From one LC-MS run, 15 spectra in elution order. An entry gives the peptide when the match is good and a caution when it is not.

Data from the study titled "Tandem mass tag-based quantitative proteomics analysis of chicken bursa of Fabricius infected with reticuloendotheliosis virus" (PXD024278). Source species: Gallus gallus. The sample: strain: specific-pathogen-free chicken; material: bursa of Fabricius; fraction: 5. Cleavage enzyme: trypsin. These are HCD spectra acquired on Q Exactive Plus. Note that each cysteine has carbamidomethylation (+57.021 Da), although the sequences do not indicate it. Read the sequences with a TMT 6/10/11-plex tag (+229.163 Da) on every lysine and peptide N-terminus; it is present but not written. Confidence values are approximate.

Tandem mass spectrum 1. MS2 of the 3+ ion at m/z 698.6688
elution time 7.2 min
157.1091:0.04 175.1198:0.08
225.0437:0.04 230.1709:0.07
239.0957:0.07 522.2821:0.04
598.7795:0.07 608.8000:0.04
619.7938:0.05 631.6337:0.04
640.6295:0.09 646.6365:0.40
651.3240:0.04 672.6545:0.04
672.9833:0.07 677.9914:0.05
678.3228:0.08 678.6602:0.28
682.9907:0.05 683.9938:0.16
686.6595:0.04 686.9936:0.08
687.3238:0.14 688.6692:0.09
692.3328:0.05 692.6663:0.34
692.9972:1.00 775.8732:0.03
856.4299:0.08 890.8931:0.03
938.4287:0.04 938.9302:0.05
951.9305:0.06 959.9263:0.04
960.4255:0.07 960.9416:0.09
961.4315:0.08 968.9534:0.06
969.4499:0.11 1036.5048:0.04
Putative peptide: YEEGQSHRPTNPNASR plus a sodium ion in place of a proton (+21.982 Da), site not determined
Estimated probability: 0.30
Not ruled out: something else (0.70)
Annotation:
175.1198  y1+
856.4299  y8+
522.2821  b2+
619.7938  b8++
775.8732  b11++
960.4255  b15++
157.1091  y1-H2O+
951.9305  b15-NH3++
692.6663  precursor-H2O+++
692.9972  precursor-NH3+++
230.1709  intact tag

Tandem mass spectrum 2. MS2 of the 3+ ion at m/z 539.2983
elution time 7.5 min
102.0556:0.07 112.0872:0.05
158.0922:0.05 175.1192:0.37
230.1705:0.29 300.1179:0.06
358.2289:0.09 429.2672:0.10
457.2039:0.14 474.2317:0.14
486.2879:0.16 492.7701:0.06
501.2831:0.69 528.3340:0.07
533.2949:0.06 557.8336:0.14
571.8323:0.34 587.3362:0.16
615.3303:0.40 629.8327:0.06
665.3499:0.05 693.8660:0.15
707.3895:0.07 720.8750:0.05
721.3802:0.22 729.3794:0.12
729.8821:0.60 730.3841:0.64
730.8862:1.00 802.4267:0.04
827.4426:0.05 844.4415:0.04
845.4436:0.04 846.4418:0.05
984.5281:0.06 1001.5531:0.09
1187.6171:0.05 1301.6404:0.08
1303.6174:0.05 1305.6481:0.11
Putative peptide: GAAGEP(+15.99)GKP(+15.99)GER
Estimated probability: 0.75
Not ruled out: something else (0.25)
Annotation:
175.1192  y1+
474.2317  y4+
1001.5531  y7+
501.2831  y7++
1187.6171  y9+
629.8327  y10++
665.3499  y11++
358.2289  b2+
429.2672  b3+
486.2879  b4+
615.3303  b5+
571.8323  b8++
158.0922  y1-NH3+
457.2039  y4-NH3+
984.5281  y7-NH3+
492.7701  y7-NH3++
587.3362  a5+
533.2949  precursor-H2O+++
300.1179  int. GEP(+15.99)
528.3340  int. P(+15.99)GK
827.4426  int. P(+15.99)GKP(+15.99)GE
102.0556  imm E
112.0872  imm R-NH3
230.1705  intact tag

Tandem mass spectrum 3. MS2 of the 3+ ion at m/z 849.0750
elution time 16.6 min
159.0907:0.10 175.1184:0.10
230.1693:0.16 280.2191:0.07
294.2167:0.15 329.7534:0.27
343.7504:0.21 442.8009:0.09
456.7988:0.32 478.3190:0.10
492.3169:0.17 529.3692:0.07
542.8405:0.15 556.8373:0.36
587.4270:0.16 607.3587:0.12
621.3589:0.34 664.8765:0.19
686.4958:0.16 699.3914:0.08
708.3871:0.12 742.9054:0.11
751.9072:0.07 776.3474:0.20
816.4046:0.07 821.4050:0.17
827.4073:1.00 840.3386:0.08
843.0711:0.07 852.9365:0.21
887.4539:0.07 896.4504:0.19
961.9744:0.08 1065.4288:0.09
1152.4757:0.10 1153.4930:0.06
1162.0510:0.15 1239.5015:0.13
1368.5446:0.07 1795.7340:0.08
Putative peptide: KVPEAEESSSSDSMWM(+15.99)NR at M+1
Estimated probability: 0.85
Not ruled out: KVPEAEESSSSDSM(+15.99)WMNR at M+1 (0.10)
Localization is not certain.
Elemental formula: C100[13C]8H172N26[15N]2O38S2
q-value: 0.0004
Annotation, taking the likeliest candidate:
175.1184  y1+
587.4270  b1+
294.2167  b1++
686.4958  b2+
343.7504  b2++
456.7988  b4++
492.3169  b5++
556.8373  b6++
621.3589  b7++
664.8765  b8++
708.3871  b9++
751.9072  b10++
852.9365  b12++
896.4504  b13++
961.9744  b14++
776.3474  y6-CH4SO+
1152.4757  y10-CH4SO+
1239.5015  y11-CH4SO+
1368.5446  y12-CH4SO+
699.3914  b9-H2O++
742.9054  b10-H2O++
887.4539  b13-H2O++
827.4073  precursor-CH4SO+++
843.0711  precursor-NH3+++
159.0907  imm W
230.1693  intact tag

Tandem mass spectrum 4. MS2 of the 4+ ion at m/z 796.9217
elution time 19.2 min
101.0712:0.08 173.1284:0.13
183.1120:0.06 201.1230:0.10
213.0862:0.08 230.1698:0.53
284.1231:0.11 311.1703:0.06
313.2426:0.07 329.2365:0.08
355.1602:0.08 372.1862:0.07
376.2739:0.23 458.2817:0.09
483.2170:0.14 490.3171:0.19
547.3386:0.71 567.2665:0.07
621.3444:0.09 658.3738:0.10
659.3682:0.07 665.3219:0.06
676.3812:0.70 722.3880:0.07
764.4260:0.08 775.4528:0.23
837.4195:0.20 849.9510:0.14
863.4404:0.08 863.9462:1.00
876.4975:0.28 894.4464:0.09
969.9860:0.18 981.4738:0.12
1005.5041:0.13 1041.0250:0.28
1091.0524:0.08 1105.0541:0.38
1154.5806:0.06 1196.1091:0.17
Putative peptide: VEYTN(+0.98)GSSTEAKPDAAQVTVEGNK at M+1
Estimated probability: 0.90
Elemental formula: C128[13C]12H226N31[15N]3O49
Annotation:
376.2739  y1+
490.3171  y2+
547.3386  y3+
676.3812  y4+
775.4528  y5+
876.4975  y6+
329.2365  b1+
458.2817  b2+
621.3444  b3+
722.3880  b4+
837.4195  b5+
894.4464  b6+
981.4738  b7+
863.9462  b12++
969.9860  b14++
1005.5041  b15++
1041.0250  b16++
1105.0541  b17++
1154.5806  b18++
658.3738  y4-H2O+
1196.1091  b19-H2O++
173.1284  int. VT-CO
183.1120  int. VT-H2O
201.1230  int. VT
213.0862  int. PD
284.1231  int. PDA
355.1602  int. PDAA
483.2170  int. PDAAQ
101.0712  imm Q
230.1698  intact tag

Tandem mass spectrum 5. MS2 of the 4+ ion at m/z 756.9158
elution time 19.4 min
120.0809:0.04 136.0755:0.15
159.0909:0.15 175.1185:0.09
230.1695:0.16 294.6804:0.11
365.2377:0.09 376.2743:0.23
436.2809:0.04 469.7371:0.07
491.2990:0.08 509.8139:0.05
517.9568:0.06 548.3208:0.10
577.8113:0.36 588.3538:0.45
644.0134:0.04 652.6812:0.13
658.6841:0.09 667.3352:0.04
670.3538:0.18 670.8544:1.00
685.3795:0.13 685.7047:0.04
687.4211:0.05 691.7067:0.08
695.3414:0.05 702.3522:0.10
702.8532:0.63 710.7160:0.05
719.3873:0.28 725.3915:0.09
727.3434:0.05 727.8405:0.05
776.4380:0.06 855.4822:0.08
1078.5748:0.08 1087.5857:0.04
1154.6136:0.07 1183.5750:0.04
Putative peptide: RVDIHDNKDGTYTVTYVPDK at M+1
Estimated probability: 0.90
Elemental formula: C126[13C]12H218N31[15N]3O41
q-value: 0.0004
Annotation:
376.2743  y1+
491.2990  y2+
588.3538  y3+
294.6804  y3++
687.4211  y4+
776.4380  b9++
517.9568  b9+++
658.6841  b13+++
691.7067  b14+++
1087.5857  b15++
725.3915  b15+++
1078.5748  b15-H2O++
136.0755  imm Y
230.1695  intact tag

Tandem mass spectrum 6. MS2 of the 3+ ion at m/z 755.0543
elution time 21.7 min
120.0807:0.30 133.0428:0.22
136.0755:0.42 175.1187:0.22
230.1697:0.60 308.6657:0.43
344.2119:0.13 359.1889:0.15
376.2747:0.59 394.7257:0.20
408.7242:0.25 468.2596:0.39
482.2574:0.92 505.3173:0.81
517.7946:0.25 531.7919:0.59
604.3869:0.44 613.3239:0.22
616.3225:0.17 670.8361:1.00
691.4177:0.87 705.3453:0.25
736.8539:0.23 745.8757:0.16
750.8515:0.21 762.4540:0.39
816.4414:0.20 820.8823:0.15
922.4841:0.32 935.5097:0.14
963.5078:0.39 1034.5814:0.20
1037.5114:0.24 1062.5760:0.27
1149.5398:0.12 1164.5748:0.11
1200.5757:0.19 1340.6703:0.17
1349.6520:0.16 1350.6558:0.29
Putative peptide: RDDTVFVYDCASVEK at M+1
Estimated probability: 0.99
Elemental formula: C93[13C]8H158N22[15N]2O32S
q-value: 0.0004
Annotation:
376.2747  y1+
505.3173  y2+
604.3869  y3+
691.4177  y4+
762.4540  y5+
922.4841  y6+
1037.5114  y7+
1200.5757  y8+
616.3225  b3+
308.6657  b3++
359.1889  b4++
816.4414  b5+
408.7242  b5++
963.5078  b6+
482.2574  b6++
1062.5760  b7+
531.7919  b7++
613.3239  b8++
1340.6703  b9+
670.8361  b9++
750.8515  b10++
820.8823  b12-H2O++
935.5097  a6+
1034.5814  a7+
120.0807  imm F
133.0428  imm C(cam)
136.0755  imm Y
230.1697  intact tag

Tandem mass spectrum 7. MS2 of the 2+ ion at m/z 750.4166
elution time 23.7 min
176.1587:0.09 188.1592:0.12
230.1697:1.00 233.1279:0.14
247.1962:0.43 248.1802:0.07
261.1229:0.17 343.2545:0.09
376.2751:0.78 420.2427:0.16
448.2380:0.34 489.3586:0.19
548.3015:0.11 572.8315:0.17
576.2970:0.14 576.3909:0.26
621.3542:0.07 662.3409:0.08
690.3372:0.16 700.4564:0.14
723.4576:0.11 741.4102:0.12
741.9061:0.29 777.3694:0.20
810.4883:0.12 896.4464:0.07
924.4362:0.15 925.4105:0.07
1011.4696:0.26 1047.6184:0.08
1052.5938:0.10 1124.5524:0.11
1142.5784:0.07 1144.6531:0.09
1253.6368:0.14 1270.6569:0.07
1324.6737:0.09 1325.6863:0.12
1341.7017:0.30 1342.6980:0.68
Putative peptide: W(+31.99)QNSFSIK
Estimated probability: 0.90
Elemental formula: C63[13C]8H108N14[15N]2O19
Precursor mass error: +0.0 ppm
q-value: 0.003
Annotation:
376.2751  y1+
489.3586  y2+
576.3909  y3+
723.4576  y4+
810.4883  y5+
1052.5938  y7+
448.2380  b1+
576.2970  b2+
690.3372  b3+
777.3694  b4+
924.4362  b5+
1011.4696  b6+
1124.5524  b7+
420.2427  a1+
548.3015  a2+
662.3409  a3+
896.4464  a5+
741.4102  precursor-H2O++
741.9061  precursor-NH3++
230.1697  intact tag

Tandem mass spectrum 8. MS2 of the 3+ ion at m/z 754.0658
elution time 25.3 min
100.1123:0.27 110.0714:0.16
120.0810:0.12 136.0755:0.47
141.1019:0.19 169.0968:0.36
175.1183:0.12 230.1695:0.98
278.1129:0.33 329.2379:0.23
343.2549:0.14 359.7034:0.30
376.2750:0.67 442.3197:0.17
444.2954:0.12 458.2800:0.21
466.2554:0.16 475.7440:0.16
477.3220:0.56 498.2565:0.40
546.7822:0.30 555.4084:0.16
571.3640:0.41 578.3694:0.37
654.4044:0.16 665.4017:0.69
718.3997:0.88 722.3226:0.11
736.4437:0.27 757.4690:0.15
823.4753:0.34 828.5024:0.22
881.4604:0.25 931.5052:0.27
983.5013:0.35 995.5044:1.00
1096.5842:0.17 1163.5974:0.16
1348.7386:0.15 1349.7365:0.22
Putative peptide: VELM(+15.99)YNPALCSASTTK at M+1
Estimated probability: 0.99
Elemental formula: C92[13C]8H165N21[15N]2O31S2
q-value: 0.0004
Annotation:
376.2750  y1+
477.3220  y2+
578.3694  y3+
665.4017  y4+
736.4437  y5+
823.4753  y6+
983.5013  y7+
1096.5842  y8+
329.2379  b1+
458.2800  b2+
571.3640  b3+
718.3997  b4+
881.4604  b5+
995.5044  b6+
1163.5974  b8+
654.4044  b4-CH4SO+
931.5052  b6-CH4SO+
141.1019  int. PA-CO
169.0968  int. PA
278.1129  int. YN
136.0755  imm Y
230.1695  intact tag

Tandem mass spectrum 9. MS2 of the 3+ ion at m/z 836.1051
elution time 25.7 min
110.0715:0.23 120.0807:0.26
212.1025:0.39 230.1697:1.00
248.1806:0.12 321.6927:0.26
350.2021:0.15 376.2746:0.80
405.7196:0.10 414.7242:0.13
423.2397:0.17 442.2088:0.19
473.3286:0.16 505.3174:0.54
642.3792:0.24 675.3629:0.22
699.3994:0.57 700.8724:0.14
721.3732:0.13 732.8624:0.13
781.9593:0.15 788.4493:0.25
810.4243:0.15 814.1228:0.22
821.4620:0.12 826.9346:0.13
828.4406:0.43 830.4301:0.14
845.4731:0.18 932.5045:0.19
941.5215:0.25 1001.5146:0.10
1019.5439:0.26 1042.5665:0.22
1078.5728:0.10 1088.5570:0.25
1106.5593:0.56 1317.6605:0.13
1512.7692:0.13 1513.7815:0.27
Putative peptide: VW(+31.99)QLGSSSPNFTLEGHEK
Estimated probability: 0.85
Not ruled out: something else (0.15)
Elemental formula: C106[13C]8H174N26[15N]2O35
Precursor mass error: +1.2 ppm
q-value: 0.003
Annotation:
376.2746  y1+
505.3174  y2+
642.3792  y3+
321.6927  y3++
699.3994  y4+
350.2021  y4++
828.4406  y5+
414.7242  y5++
941.5215  y6+
1042.5665  y7+
700.8724  y10++
675.3629  b3+
788.4493  b4+
845.4731  b5+
932.5045  b6+
1019.5439  b7+
1106.5593  b8+
1317.6605  b10+
810.4243  y5-H2O+
405.7196  y5-H2O++
1088.5570  b8-H2O+
1078.5728  a8+
830.4301  precursor-NH3+++
212.1025  int. PN
110.0715  imm H
120.0807  imm F
230.1697  intact tag

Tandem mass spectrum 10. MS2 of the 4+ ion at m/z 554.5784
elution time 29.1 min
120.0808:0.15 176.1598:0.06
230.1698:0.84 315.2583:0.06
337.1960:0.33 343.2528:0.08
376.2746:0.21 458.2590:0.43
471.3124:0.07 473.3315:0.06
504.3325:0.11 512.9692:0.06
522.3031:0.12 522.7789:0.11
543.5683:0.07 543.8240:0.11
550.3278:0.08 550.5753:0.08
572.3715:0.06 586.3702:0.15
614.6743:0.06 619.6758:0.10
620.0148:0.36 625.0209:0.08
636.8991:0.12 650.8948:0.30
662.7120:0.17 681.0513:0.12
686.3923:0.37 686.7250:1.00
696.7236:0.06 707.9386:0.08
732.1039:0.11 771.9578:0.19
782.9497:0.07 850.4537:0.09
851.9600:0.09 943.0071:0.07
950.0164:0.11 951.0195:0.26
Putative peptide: LQTLKEELEFQK and a sodium ion in place of a proton (+21.982 Da), position not fixed by the fragments
Estimated probability: 0.90
Annotation:
376.2746  y1+
504.3325  y2+
458.2590  y5++
522.7789  y6++
625.0209  y11+++
343.2528  b1+
471.3124  b2+
586.3702  b6++
650.8948  b7++
782.9497  b9++
315.2583  a1+
120.0808  imm F
230.1698  intact tag

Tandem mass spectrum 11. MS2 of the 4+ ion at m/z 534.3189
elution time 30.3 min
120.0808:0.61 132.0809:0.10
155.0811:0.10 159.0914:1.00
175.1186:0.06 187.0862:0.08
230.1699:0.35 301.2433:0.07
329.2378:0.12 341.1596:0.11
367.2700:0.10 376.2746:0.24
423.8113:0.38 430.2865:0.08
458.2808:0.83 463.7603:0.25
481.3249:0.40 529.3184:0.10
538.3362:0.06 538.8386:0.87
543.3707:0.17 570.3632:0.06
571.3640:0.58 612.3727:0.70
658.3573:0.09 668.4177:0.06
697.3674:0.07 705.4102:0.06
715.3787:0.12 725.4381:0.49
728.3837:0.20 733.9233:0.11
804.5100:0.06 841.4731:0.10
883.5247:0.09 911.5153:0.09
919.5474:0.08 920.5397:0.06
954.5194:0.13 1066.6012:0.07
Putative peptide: VEIPGWFN(+0.98)DIKK
Estimated probability: 0.99
Elemental formula: C93[13C]12H163N18[15N]3O25
Precursor mass error: +1.0 ppm
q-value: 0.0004
Annotation:
376.2746  y1+
367.2700  y2++
423.8113  y3++
481.3249  y4++
538.8386  y5++
612.3727  y6++
705.4102  y7++
733.9233  y8++
329.2378  b1+
458.2808  b2+
571.3640  b3+
668.4177  b4+
725.4381  b5+
911.5153  b6+
301.2433  a1+
430.2865  a2+
543.3707  a3+
883.5247  a6+
155.0811  int. PG
341.1596  int. PGW
120.0808  imm F
159.0914  imm W
230.1699  intact tag

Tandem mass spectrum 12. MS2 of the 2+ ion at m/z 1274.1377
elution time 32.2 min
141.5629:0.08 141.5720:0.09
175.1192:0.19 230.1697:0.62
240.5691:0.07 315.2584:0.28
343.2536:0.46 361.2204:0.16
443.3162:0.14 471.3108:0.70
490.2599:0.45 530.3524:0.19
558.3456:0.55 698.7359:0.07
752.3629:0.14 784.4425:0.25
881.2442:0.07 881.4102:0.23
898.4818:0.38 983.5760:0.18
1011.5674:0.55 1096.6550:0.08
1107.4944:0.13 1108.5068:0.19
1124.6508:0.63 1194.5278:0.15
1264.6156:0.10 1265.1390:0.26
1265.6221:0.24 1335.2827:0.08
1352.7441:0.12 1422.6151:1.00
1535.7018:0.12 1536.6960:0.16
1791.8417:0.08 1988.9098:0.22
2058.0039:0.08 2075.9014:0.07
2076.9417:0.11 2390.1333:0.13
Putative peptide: LQSPENLLPMSPEEFDEVSR at M+1
Estimated probability: 0.99
Elemental formula: C108[13C]4H177N26[15N]O38S
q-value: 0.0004
Annotation:
175.1192  y1+
361.2204  y3+
490.2599  y4+
752.3629  y6+
881.4102  y7+
1107.4944  y9+
1194.5278  y10+
1422.6151  y12+
1535.7018  y13+
1988.9098  y17+
343.2536  b1+
471.3108  b2+
558.3456  b3+
784.4425  b5+
898.4818  b6+
1011.5674  b7+
1124.6508  b8+
1352.7441  b10+
315.2584  a1+
443.3162  a2+
530.3524  a3+
983.5760  a7+
1096.6550  a8+
1264.6156  precursor-H2O++
230.1697  intact tag
1108.5068  y9+ iso1
1536.6960  y13+ iso1

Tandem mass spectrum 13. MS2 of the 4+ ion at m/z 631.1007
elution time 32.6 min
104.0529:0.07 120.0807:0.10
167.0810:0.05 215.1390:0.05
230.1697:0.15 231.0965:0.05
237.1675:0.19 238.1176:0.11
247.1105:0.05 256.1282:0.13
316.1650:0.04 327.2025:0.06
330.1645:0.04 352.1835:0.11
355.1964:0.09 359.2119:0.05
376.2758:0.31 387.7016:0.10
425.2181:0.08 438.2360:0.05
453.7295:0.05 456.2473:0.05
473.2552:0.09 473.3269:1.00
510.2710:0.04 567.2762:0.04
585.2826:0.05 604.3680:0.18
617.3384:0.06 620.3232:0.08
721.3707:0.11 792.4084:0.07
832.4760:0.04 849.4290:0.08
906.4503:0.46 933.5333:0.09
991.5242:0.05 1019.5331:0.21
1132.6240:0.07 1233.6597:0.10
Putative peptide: ENFTAGGLLTPSAVTEVMPK at M+1
Estimated probability: 0.99
Elemental formula: C107[13C]8H188N24[15N]2O34S
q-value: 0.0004
Annotation:
376.2758  y1+
473.3269  y2+
237.1675  y2++
604.3680  y3+
832.4760  y5+
933.5333  y6+
359.2119  b1+
473.2552  b2+
620.3232  b3+
721.3707  b4+
792.4084  b5+
849.4290  b6+
906.4503  b7+
1019.5331  b8+
1132.6240  b9+
1233.6597  b10+
215.1390  int. LT
231.0965  int. TE
238.1176  int. PSA-H2O
256.1282  int. PSA
330.1645  int. VTE
355.1964  int. PSAV
456.2473  int. PSAVT
585.2826  int. PSAVTE
104.0529  imm M
120.0807  imm F
230.1697  intact tag

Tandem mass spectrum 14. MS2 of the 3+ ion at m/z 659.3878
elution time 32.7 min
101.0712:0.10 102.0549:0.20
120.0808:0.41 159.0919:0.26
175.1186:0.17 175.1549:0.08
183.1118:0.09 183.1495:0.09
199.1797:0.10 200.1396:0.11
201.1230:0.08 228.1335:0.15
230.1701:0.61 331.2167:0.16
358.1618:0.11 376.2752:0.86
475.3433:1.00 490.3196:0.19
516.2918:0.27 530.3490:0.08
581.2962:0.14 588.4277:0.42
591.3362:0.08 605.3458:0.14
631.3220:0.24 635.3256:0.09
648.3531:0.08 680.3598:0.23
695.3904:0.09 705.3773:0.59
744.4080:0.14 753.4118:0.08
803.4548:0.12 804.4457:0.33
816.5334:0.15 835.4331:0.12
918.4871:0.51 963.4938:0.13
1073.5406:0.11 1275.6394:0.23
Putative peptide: TPYGGVNLEDLIVK
Estimated probability: 0.99
Elemental formula: C85[13C]8H152N18[15N]2O26
Precursor mass error: +1.0 ppm
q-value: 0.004
Annotation:
376.2752  y1+
475.3433  y2+
588.4277  y3+
816.5334  y5+
331.2167  b1+
591.3362  b3+
648.3531  b4+
705.3773  b5+
804.4457  b6+
918.4871  b7+
1275.6394  b10+
200.1396  int. NL-CO
228.1335  int. NL
358.1618  int. LED
102.0549  imm E
230.1701  intact tag

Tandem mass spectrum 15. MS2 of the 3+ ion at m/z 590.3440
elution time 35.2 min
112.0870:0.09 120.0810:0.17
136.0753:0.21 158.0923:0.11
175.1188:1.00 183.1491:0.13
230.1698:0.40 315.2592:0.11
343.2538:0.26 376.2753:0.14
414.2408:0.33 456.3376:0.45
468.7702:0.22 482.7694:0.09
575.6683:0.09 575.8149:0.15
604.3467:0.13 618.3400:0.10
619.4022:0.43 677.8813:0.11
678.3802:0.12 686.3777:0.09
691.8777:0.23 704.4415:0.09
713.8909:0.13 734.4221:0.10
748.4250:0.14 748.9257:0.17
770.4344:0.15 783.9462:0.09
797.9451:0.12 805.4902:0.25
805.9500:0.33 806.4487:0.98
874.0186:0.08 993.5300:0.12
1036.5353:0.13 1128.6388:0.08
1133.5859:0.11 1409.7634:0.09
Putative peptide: LLYPPETGLFLVR + a sodium ion in place of a proton (+21.982 Da) (site open)
Estimated probability: 0.90
Annotation:
175.1188  y1+
704.4415  y6+
805.4902  y7+
575.8149  y10++
713.8909  y12++
343.2538  b1+
456.3376  b2+
619.4022  b3+
158.0923  y1-NH3+
1036.5353  y9-NH3+
1133.5859  y10-NH3+
315.2592  a1+
112.0870  imm R-NH3
120.0810  imm F
136.0753  imm Y
230.1698  intact tag